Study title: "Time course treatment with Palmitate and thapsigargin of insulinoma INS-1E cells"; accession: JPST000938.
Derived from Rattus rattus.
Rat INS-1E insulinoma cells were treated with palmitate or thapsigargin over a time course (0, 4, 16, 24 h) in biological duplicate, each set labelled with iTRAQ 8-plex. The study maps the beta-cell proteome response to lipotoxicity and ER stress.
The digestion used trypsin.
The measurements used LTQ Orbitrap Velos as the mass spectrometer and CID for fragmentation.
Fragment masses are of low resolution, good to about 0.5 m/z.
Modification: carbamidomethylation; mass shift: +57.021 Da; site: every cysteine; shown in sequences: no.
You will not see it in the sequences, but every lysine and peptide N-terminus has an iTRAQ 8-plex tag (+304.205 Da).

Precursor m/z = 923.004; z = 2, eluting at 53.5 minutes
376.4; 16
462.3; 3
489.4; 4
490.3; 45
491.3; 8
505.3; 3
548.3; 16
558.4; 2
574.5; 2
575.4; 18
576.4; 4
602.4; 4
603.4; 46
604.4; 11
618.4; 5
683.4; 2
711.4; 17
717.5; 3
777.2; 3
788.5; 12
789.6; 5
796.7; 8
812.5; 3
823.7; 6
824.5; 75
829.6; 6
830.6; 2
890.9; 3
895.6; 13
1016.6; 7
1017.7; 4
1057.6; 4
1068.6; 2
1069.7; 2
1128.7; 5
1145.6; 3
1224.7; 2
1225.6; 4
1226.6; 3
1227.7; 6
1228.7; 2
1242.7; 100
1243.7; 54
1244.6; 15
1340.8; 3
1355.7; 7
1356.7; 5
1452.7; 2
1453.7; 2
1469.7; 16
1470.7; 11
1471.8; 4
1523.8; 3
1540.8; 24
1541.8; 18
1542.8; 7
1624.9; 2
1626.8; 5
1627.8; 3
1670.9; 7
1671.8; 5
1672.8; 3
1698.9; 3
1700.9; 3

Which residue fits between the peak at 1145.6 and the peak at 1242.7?
A difference of 97.1 is observed; it matches proline (P), residue mass 97.1.

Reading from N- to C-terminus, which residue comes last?
R, arginine.

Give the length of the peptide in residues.
14 amino acid residues.

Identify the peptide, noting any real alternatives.
ANIPEVEAVLNTDR, 99%

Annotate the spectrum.
376.4: b1
462.3: a2
490.3: b2
491.3: b2 iso1
505.3: y4
575.4: a3
603.4: b3
604.4: b3 iso1
618.4: y5
683.4: b4-NH3
717.5: y6
788.5: y7
789.6: y7 iso1
812.5: b5-NH3
829.6: b5
830.6: b5 iso1
1016.6: y9
1017.7: y9 iso1
1057.6: b7
1128.7: b8
1145.6: y10
1224.7: y11-H2O
1225.6: y11-NH3
1226.6: y11-NH3 iso1
1227.7: b9
1228.7: b9 iso1
1242.7: y11
1243.7: y11 iso1
1340.8: b10
1355.7: y12
1356.7: y12 iso1
1452.7: y13-NH3
1453.7: y13-NH3 iso1
1469.7: y13
1470.7: y13 iso1
1670.9: b13
1671.8: b13 iso1

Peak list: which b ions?
b1, b2, b3, b5, b7, b8, b9, b10 and b13.

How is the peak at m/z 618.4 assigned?
Ion: y5. m/z: 618.4. Corresponds to the last 5 residues (LNTDR), charge 1+.

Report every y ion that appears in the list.
y4, y5, y6, y7, y9, y10, y11, y12 and y13.